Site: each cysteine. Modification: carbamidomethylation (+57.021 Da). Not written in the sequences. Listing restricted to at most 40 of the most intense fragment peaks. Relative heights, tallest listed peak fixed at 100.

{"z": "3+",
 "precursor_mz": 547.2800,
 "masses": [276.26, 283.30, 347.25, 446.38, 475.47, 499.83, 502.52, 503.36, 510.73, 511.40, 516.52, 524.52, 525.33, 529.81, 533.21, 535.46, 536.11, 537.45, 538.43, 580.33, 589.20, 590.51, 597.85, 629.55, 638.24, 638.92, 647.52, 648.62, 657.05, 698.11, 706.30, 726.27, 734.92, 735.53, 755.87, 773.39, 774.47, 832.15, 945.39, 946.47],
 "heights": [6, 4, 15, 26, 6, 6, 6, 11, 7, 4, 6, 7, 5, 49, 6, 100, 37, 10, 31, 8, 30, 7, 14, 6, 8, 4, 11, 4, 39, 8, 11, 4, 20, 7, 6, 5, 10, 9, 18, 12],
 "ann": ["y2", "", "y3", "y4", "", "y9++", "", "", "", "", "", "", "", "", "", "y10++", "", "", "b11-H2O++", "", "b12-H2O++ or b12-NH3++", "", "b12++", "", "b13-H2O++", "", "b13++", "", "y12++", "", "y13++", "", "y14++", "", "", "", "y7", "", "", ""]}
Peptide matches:
1. GNGVDQASHNLTVATR, probability 99%
PTMs: none
Elemental formula: C66H110N24O25
Precursor mass error: +6.6 ppm
Matched intensity: 56%
Bonds covered: 9 of 15
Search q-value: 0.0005
Order taken from the database: G1-N2, D5-Q6, S8-H9, N10-T12, T15-R16

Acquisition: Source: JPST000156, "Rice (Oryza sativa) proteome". The sample derives from Oryza sativa. Sample conditions: material: undifferentiated cultured cells; extract: tryptic digest; fraction: IEF fraction 5. The protease here was trypsin. Instrument of acquisition: LTQ Orbitrap. Expect fragment mass errors of up to 0.5 m/z.